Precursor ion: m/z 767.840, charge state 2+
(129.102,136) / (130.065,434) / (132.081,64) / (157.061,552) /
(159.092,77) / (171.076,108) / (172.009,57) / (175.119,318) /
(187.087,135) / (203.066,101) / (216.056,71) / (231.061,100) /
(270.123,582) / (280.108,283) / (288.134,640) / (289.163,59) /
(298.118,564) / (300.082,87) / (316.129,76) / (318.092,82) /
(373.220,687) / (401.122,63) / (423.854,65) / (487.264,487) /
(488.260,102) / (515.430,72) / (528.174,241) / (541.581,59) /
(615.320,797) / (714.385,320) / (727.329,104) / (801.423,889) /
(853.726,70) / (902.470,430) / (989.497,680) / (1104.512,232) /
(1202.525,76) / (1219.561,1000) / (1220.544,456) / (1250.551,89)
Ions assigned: 175.12: y1 +R, 373.22: y3 +PT, 487.26: y4 +N, 615.32: y5 +Q, 714.39: y6 +V, 801.42: y7 +S, 902.47: y8 +T, 989.50: y9 +S, 1219.56: y11 +N[Deamidated]D, 316.13: b2 +EW, 1202.53: y11-NH3, 298.12: b2-H2O, 528.17: b4-H2O, 288.13: a2, 203.07: DS internal, 231.06: N[Deamidated]D internal, 300.08: N[Deamidated]DS-H2O internal, 318.09: N[Deamidated]DS internal, 159.09: imm W
Match: EWN[Deamidated]DSTSVQNPTR
Reliability: very strong, 99%
Modifications: deamidation on N3; Molecular formula: C63H95N19O26; Matched intensity: 67%; Bond coverage: 9 of 12; Protein match: Deoxynucleoside triphosphate triphosphohydrolase SAMHD1 (SAMHD1, Q9Y3Z3); Precursor neutral mass: 1533.665 Da

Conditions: Derived from Homo sapiens. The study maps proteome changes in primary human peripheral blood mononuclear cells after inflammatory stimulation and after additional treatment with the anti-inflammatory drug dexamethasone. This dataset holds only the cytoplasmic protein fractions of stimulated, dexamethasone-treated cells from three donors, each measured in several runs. Conditions of this sample: material: peripheral blood mononuclear cells; treatment: inflammatory stimulation plus dexamethasone; extract: cytoplasmic proteins. Digest: trypsin. Peptide fragmentation: HCD.